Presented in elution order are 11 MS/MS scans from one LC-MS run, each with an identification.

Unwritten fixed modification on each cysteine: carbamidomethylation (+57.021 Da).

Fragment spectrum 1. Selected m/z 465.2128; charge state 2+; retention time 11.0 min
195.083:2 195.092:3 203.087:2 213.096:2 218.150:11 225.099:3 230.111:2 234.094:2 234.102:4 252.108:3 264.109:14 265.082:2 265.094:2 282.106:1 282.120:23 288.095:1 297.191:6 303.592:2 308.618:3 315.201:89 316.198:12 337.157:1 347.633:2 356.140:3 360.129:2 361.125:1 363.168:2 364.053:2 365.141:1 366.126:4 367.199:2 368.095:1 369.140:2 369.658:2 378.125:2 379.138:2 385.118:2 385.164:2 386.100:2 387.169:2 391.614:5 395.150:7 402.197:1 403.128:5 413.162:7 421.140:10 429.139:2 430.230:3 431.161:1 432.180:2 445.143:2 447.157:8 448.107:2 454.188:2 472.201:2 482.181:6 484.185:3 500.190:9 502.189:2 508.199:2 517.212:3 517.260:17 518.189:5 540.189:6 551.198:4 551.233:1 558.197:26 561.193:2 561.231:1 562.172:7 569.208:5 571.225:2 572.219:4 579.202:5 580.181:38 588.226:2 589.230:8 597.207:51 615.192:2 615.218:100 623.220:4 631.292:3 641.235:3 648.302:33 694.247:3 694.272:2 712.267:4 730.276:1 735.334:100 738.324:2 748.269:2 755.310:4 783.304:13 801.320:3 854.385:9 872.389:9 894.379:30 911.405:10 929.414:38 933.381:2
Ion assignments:
| m/z | ion |
|---|---|
| 218.150 | y_2+ |
| 225.099 | HS internal |
| 264.109 | b_3-H2O+ |
| 282.120 | b_3+ |
| 297.191 | y_3-H2O+ |
| 315.201 | y_3+ |
| 347.633 | b_7-H2O++ |
| 356.140 | HSM internal |
| 385.164 | a_4+ |
| 395.150 | b_4-H2O+ |
| 413.162 | b_4+ |
| 421.140 | SMSD internal |
| 430.230 | y_4+ |
| 431.161 | MSDP internal |
| 482.181 | b_5-H2O+ |
| 500.190 | b_5+ |
| 517.260 | y_5+ |
| 597.207 | b_6-H2O+ |
| 615.218 | b_6+ |
| 648.302 | y_6+ |
| 712.267 | b_7+ |
| 735.334 | y_7+ |
| 755.310 | a_8+ |
| 783.304 | b_8+ |
| 854.385 | y_8-H2O+ |
| 872.389 | y_8+ |
| 929.414 | p+ |
Peptide call: GHSMSDPAK - 99%

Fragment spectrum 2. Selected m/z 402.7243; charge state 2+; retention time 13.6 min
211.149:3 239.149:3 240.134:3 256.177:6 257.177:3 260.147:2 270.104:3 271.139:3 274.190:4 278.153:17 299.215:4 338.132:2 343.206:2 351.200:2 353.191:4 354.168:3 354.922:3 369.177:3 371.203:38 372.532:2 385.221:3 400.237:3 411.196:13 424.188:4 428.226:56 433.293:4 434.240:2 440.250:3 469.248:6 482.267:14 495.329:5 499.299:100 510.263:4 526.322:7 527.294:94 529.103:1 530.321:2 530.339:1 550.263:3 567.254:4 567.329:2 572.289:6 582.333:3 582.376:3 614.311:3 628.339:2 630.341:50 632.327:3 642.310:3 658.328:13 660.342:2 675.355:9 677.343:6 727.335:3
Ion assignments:
| m/z | ion |
|---|---|
| 239.149 | b_2-NH3+ |
| 256.177 | b_2+ |
| 278.153 | y_2+ |
| 343.206 | a_3+ |
| 353.191 | b_3-H2O+ |
| 371.203 | b_3+ |
| 411.196 | b_4-NH3+ |
| 428.226 | b_4+ |
| 434.240 | y_4+ |
| 499.299 | a_5+ |
| 510.263 | b_5-NH3+ |
| 527.294 | b_5+ |
| 630.341 | a_6+ |
| 658.328 | b_6+ |
Peptide call: RVDGVMK - 98%

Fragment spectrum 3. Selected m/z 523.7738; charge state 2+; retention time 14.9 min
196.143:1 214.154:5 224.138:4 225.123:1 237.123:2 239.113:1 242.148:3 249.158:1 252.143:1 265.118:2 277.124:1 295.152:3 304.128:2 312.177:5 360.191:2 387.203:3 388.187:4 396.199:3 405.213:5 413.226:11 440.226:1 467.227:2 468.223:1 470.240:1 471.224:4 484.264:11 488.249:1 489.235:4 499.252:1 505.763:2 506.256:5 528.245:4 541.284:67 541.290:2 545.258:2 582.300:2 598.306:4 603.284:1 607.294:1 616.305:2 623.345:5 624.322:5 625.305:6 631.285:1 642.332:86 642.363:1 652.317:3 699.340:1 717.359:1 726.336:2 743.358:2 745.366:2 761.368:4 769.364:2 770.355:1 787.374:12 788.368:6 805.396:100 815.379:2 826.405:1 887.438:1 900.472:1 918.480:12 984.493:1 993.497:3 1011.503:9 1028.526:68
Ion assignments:
| m/z | ion |
|---|---|
| 214.154 | a_2+ |
| 224.138 | b_2-H2O+ |
| 225.123 | b_2-NH3+ |
| 237.123 | YT-CO internal |
| 239.113 | TH internal |
| 242.148 | b_2+ |
| 265.118 | YT internal |
| 295.152 | y_2-NH3+ |
| 312.177 | y_2+ |
| 387.203 | b_3-H2O+ |
| 388.187 | b_3-NH3+ |
| 396.199 | y_3-NH3+ |
| 405.213 | b_3+ |
| 413.226 | y_3+ |
| 484.264 | y_4+ |
| 488.249 | b_4-H2O+ |
| 489.235 | b_4-NH3+ |
| 506.256 | b_4+ |
| 541.284 | y_5+ |
| 616.305 | b_6-H2O+ |
| 624.322 | y_6-H2O+ |
| 625.305 | y_6-NH3+ |
| 642.332 | y_6+ |
| 717.359 | b_7-H2O+ |
| 788.368 | y_7-NH3+ |
| 805.396 | y_7+ |
| 900.472 | y_8-H2O+ |
| 918.480 | y_8+ |
Peptide call: QLYTGATHR - 99%

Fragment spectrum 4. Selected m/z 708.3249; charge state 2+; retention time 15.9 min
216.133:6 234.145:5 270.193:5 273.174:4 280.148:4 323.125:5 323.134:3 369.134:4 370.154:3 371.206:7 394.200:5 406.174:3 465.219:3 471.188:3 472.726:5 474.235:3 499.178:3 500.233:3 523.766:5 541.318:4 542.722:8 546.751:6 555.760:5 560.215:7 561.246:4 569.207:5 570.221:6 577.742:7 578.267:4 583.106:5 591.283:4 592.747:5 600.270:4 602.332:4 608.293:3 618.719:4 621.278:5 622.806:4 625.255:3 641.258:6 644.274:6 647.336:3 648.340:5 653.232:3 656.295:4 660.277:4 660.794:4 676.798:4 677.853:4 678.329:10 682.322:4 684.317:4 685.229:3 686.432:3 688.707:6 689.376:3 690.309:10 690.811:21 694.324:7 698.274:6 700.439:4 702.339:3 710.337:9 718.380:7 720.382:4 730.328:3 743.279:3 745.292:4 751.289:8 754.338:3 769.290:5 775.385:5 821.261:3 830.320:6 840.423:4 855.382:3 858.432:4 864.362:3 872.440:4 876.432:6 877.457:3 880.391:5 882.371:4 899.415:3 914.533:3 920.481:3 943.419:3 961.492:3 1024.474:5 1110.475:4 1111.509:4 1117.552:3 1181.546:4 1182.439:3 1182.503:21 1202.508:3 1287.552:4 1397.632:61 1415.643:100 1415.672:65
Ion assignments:
| m/z | ion |
|---|---|
| 546.751 | y_11-H2O++ |
| 555.760 | y_11++ |
| 591.283 | y_12++ |
| 641.258 | b_6+ |
| 698.274 | b_7+ |
| 718.380 | y_7+ |
| 775.385 | y_8+ |
| 858.432 | y_9-H2O+ |
| 876.432 | y_9+ |
| 1117.552 | y_12-CH4SO+ |
| 1181.546 | y_12+ |
| 1415.643 | p+ |
Peptide call: YAASM[+15.9949]TGESAQGVK - 90%

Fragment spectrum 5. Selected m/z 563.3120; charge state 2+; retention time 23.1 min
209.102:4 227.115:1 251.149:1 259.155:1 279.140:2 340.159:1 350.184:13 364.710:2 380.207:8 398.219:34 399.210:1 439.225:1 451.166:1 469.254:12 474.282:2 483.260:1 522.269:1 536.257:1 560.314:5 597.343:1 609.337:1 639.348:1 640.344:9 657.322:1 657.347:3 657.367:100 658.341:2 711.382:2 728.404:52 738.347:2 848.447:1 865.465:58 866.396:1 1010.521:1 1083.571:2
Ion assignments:
| m/z | ion |
|---|---|
| 209.102 | HA internal |
| 251.149 | IH internal |
| 364.710 | y_7++ |
| 380.207 | b_3-H2O+ |
| 398.219 | b_3+ |
| 469.254 | b_4+ |
| 560.314 | y_5+ |
| 639.348 | y_6-H2O+ |
| 640.344 | y_6-NH3+ |
| 657.367 | y_6+ |
| 711.382 | y_7-NH3+ |
| 728.404 | y_7+ |
| 865.465 | y_8+ |
Peptide call: FIHAPSGQIR - 90%

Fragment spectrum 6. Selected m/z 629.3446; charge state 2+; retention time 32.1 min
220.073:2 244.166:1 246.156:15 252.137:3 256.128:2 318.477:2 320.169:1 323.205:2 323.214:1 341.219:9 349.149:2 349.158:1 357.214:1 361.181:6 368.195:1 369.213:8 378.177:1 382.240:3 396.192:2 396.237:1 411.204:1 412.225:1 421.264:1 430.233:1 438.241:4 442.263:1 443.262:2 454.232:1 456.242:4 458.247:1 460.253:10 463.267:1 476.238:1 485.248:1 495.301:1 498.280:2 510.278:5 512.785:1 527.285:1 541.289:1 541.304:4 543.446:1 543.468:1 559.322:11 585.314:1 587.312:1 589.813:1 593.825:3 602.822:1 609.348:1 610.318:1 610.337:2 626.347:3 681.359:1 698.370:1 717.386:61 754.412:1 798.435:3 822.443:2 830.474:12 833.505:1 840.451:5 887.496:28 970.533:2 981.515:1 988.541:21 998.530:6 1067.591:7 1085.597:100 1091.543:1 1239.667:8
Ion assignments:
| m/z | ion |
|---|---|
| 246.156 | y_2+ |
| 252.137 | b_3-H2O+ |
| 256.128 | PTG internal |
| 357.214 | SAVV internal |
| 361.181 | y_3+ |
| 369.213 | PTGI internal |
| 460.253 | y_4+ |
| 527.285 | PTGISA internal |
| 541.304 | b_6+ |
| 559.322 | y_5+ |
| 585.314 | y_12-NH3++ |
| 593.825 | y_12++ |
| 610.318 | b_7-H2O+ |
| 681.359 | b_8-H2O+ |
| 717.386 | y_7+ |
| 798.435 | b_9+ |
| 830.474 | y_8+ |
| 887.496 | y_9+ |
| 970.533 | y_10-H2O+ |
| 988.541 | y_10+ |
| 1067.591 | y_11-H2O+ |
| 1085.597 | y_11+ |
Peptide call: ATPTGISAVVDAR - 99%

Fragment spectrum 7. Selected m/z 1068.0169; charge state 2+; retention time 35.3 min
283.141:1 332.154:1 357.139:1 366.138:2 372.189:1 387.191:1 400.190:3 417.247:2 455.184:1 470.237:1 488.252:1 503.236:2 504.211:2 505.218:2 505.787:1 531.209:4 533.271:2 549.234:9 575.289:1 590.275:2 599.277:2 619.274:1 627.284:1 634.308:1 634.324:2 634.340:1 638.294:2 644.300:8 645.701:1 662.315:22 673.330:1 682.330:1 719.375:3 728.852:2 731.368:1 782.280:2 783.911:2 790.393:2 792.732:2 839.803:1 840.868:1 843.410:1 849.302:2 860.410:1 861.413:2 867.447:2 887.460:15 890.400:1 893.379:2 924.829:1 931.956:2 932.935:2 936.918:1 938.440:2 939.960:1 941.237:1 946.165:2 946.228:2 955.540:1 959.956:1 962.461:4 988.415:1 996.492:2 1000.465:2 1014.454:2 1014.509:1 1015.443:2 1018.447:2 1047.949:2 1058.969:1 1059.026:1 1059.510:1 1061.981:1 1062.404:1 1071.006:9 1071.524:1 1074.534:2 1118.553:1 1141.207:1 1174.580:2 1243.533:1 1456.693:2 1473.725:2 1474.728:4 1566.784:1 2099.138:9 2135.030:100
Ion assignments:
| m/z | ion |
|---|---|
| 283.141 | PAN internal |
| 417.247 | y_3+ |
| 531.209 | b_6-H2O+ |
| 549.234 | b_6+ |
| 634.324 | a_7+ |
| 644.300 | b_7-H2O+ |
| 662.315 | b_7+ |
| 719.375 | y_6+ |
| 728.852 | y_14-NH3++ |
| 790.393 | y_7+ |
| 860.410 | b_9+ |
| 867.447 | y_16++ |
| 887.460 | y_8+ |
| 1059.026 | p-H2O++ |
| 1059.510 | p-NH3++ |
| 1174.580 | y_11+ |
| 1456.693 | y_14-NH3+ |
| 1473.725 | y_14+ |
| 2135.030 | p+ |
Peptide call: SGEGAFLPTTTGEPANTSLER - 90%

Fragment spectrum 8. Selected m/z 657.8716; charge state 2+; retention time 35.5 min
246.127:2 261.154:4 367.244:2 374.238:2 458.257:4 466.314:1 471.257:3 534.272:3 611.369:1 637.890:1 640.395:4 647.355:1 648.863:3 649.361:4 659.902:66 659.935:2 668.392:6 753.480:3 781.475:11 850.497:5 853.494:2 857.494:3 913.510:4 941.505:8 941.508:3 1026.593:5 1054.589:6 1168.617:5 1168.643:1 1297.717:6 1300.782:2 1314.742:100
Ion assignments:
| m/z | ion |
|---|---|
| 261.154 | y_2+ |
| 367.244 | LRP internal |
| 374.238 | y_3+ |
| 458.257 | b_4+ |
| 471.257 | b_8++ |
| 534.272 | y_4+ |
| 640.395 | a_6+ |
| 647.355 | y_5+ |
| 648.863 | p-H2O++ |
| 649.361 | p-NH3++ |
| 668.392 | b_6+ |
| 753.480 | a_7+ |
| 781.475 | b_7+ |
| 857.494 | y_7+ |
| 913.510 | a_8+ |
| 941.505 | b_8+ |
| 1026.593 | a_9+ |
| 1054.589 | b_9+ |
| 1168.643 | b_10+ |
| 1314.742 | p+ |
Peptide call: MGLRPILCINK - 99%

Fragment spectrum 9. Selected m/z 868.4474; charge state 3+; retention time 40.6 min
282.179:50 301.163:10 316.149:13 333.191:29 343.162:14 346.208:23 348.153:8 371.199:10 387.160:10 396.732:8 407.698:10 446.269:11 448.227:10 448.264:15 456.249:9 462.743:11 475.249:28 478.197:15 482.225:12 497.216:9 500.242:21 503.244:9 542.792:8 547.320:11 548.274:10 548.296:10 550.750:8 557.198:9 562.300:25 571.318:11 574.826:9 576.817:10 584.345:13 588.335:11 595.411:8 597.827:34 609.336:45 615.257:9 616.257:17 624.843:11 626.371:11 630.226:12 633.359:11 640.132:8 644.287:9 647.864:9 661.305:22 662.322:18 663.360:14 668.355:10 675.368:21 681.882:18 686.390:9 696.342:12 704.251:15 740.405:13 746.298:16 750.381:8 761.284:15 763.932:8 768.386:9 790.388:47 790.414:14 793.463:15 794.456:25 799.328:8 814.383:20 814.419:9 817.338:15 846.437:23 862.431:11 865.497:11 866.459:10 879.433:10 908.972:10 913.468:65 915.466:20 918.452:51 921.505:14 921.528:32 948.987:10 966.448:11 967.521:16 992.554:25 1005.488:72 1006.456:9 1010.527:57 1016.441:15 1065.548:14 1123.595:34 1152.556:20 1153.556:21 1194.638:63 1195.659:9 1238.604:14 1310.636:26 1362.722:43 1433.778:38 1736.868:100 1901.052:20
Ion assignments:
| m/z | ion |
|---|---|
| 282.179 | PIA internal |
| 316.149 | DSL internal |
| 343.162 | QDV internal |
| 346.208 | y_3+ |
| 407.698 | b_7++ |
| 448.227 | b_8-H2O++ |
| 456.249 | LQDV internal |
| 475.249 | y_4+ |
| 478.197 | FSQD internal |
| 503.244 | y_9++ |
| 562.300 | b_10++ |
| 571.318 | b_5+ |
| 588.335 | y_5+ |
| 597.827 | b_11++ |
| 675.368 | y_6+ |
| 696.342 | y_13-H2O++ |
| 790.388 | y_7+ |
| 814.383 | b_7+ |
| 862.431 | p-H2O+++ |
| 913.468 | b_8+ |
| 918.452 | y_8+ |
| 1005.488 | y_9+ |
| 1010.527 | b_9+ |
| 1123.595 | b_10+ |
| 1152.556 | y_10+ |
| 1153.556 | y_10+ isotope |
| 1194.638 | b_11+ |
| 1310.636 | y_12+ |
| 1362.722 | b_13-H2O+ |
| 1433.778 | b_14-H2O+ |
Peptide call: KEEALQDVPIAVSAFSQDSLEAQK - 99%
Probably mixed in: IGEAEDMAGAAIYLASR, charge 2, m/z 869.43; its peaks: y_4+ 446.269, y_5+ 609.336, b_7+ 746.298, b_8+ 817.338, y_10+ 992.554, b_11+ 1016.441

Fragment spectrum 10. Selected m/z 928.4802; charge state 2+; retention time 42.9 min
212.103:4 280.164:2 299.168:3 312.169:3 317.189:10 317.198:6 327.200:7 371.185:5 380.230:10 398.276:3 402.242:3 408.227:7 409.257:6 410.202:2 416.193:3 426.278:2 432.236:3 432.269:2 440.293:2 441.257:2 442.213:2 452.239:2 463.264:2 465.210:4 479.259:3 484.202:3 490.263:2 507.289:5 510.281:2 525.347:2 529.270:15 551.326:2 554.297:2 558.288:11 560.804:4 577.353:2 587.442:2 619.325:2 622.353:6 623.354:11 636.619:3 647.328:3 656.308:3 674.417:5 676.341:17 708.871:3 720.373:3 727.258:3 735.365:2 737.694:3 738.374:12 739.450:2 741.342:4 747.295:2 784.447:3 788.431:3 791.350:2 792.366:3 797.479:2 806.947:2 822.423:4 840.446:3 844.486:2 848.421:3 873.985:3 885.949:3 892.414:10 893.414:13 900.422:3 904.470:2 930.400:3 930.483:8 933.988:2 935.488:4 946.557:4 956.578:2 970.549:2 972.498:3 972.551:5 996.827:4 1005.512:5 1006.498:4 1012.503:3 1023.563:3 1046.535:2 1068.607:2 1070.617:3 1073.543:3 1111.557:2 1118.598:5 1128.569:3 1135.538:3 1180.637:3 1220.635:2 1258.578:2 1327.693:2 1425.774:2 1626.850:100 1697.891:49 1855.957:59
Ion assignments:
| m/z | ion |
|---|---|
| 212.103 | b_3-H2O+ |
| 317.189 | y_3+ |
| 408.227 | PGGPV internal |
| 529.270 | y_5+ |
| 619.325 | b_8-H2O+ |
| 676.341 | y_6+ |
| 720.373 | b_9-H2O+ |
| 738.374 | b_9+ |
| 840.446 | y_17-H2O++ |
| 892.414 | y_8+ |
| 1005.512 | y_9+ |
| 1118.598 | y_10+ |
| 1180.637 | b_13+ |
| 1327.693 | b_14+ |
| 1626.850 | y_16+ |
| 1697.891 | y_17+ |
| 1855.957 | p+ |
Peptide call: SAAPGGPVTLITDFPDAAR - 90%

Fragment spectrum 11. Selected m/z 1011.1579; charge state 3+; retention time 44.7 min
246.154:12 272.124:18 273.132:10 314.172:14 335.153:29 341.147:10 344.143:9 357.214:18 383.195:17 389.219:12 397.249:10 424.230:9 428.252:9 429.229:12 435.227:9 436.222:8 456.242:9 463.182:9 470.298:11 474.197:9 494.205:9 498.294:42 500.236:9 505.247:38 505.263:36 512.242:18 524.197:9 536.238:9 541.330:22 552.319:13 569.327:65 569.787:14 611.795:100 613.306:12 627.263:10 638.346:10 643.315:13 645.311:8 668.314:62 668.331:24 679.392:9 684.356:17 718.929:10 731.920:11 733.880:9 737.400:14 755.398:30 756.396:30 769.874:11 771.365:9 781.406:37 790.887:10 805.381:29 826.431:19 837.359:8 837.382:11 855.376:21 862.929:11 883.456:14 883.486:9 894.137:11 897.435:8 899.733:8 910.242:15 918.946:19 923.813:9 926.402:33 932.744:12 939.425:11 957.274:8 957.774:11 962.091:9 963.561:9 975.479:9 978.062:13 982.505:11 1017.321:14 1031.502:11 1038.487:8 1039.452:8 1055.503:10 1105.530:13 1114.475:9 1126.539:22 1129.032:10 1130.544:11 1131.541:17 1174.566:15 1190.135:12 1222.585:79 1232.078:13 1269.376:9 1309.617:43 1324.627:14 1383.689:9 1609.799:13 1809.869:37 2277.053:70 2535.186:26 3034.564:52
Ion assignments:
| m/z | ion |
|---|---|
| 272.124 | b_3+ |
| 314.172 | AEI internal |
| 335.153 | y_2+ |
| 341.147 | PDQ internal |
| 344.143 | VED internal |
| 470.298 | a_5+ |
| 494.205 | YAVC internal |
| 498.294 | b_5+ |
| 505.247 | y_4+ |
| 541.330 | a_6+ |
| 569.327 | b_6+ |
| 611.795 | y_10++ |
| 627.263 | PEGVED internal |
| 668.314 | y_5+ |
| 684.356 | b_7+ |
| 755.398 | b_8+ |
| 781.406 | y_6+ |
| 939.425 | y_16-NH3++ |
| 1130.544 | y_20-NH3++ |
| 1174.566 | y_21++ |
| 1222.585 | y_10+ |
| 1232.078 | y_22++ |
| 1309.617 | y_11+ |
| 1809.869 | b_18+ |
| 2277.053 | y_20+ |
Peptide call: AAEILADAPEGVEDLDLSPDQTLYAVCR - 90%

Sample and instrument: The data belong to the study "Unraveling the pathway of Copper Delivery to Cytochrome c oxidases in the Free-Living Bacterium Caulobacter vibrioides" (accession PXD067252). The sample was obtained from Caulobacter vibrioides NA1000. Recorded for this sample: strain: NA1000; material: whole cells. Enzymatic digestion was performed using trypsin. Spectrometer: timsTOF Pro.